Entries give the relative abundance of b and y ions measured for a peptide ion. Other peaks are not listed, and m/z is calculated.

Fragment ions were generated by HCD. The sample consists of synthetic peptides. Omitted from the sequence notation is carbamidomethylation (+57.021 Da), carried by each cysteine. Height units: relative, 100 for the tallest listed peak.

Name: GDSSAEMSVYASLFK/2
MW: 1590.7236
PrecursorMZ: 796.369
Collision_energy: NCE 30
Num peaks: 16
147.113 17 y1
173.056 14 b2
260.088 12 b3
294.181 20 y2
407.265 12 y3
418.157 12 b5
494.297 38 y4
547.199 12 b6
565.334 27 y5
728.398 53 y6
827.466 29 y7
914.498 91 y8
1045.539 100 y9
1174.581 77 y10
1245.618 35 y11
1332.650 17 y12

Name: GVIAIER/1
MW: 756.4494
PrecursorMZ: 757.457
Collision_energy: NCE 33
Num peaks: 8
157.097 3 b2
175.119 95 y1
270.181 61 b3
304.162 11 y2
341.218 100 b4
417.246 6 y3
454.302 19 b5
488.283 11 y4

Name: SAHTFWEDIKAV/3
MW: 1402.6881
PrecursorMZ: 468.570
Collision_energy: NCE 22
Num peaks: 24
118.086 8 y1
159.076 2 b2
189.123 5 y2
215.655 2 y4++
273.168 8 y5++
296.135 5 b3
317.218 32 y3
337.690 6 y6++
365.669 69 b6++
397.183 8 b4
430.190 37 b7++
430.302 28 y4
430.729 8 y7++
487.704 12 b8++
544.251 37 b5
545.329 100 y5
608.293 2 b10++
623.317 1 y10++
643.812 12 b11++
674.372 52 y6
730.331 47 b6
859.373 6 b7
974.400 4 b8
1087.484 3 b9

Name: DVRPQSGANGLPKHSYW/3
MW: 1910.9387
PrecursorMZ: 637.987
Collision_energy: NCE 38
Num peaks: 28
205.097 70 y1
215.103 16 b2
298.661 6 b5++
368.160 17 y2
370.688 9 b7++
371.204 60 b3
406.206 6 b8++
409.203 18 y6++
463.228 5 b9++
468.257 5 b4
491.739 39 b10++
494.256 2 y8++
592.251 48 y4
596.315 35 b5
683.347 13 b6
729.384 2 b14++
740.369 63 b7
772.900 11 b15++
811.406 57 b8
817.399 62 y6
854.432 3 b16++
925.449 13 b9
930.483 3 y7
982.470 100 b10
987.505 2 y8
1095.554 29 b11
1192.607 3 b12
1320.702 8 b13

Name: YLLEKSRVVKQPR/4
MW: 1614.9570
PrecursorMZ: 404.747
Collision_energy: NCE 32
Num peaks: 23
136.589 3 y2++
175.119 32 y1
264.666 1 y4++
272.172 50 y2
277.155 11 b2
366.568 4 y9+++
400.230 8 y3
409.582 5 y10+++
441.785 2 y7++
445.758 1 b7++
447.277 69 y11+++
448.938 1 b11+++
481.289 2 b12+++
484.972 31 y12+++
485.301 46 y8++
495.293 2 b8++
528.325 7 y4
549.349 73 y9++
608.874 2 b10++
613.870 100 y10++
627.394 2 y5
670.412 22 y11++
726.462 1 y6

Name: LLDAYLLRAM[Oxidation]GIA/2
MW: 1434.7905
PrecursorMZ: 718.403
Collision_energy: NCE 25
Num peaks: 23
203.139 13 y2
227.175 61 b2
260.160 15 y3
342.202 56 b3
407.196 6 y4
413.239 32 b4
478.233 16 y5
576.303 48 b5
588.826 12 b10++
617.337 47 b11++
634.334 62 y6
673.879 25 b12++
689.387 31 b6
747.418 72 y7
802.471 13 b7
860.502 68 y8
958.572 32 b8
1023.566 64 y9
1029.609 15 b9
1094.603 22 y10
1176.645 30 b10
1209.630 100 y11
1233.666 24 b11

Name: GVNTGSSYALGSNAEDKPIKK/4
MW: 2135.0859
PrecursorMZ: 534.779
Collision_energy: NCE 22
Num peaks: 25
136.074 8 imm. Y
147.113 1 y1
157.097 10 b2
271.140 3 b3
372.188 3 b4
433.914 15 y12+++
457.593 6 y13+++
511.947 3 y14+++
521.798 2 y9++
565.314 10 y10++
588.976 3 y17+++
593.825 100 y11++
603.273 2 b7
613.440 1 y5
622.658 7 y18+++
650.367 52 y12++
660.673 24 y19+++
685.886 35 y13++
766.337 4 b8
767.417 4 y14++
810.933 3 y15++
837.374 10 b9
854.449 4 y16++
882.960 21 y17++
933.484 1 y18++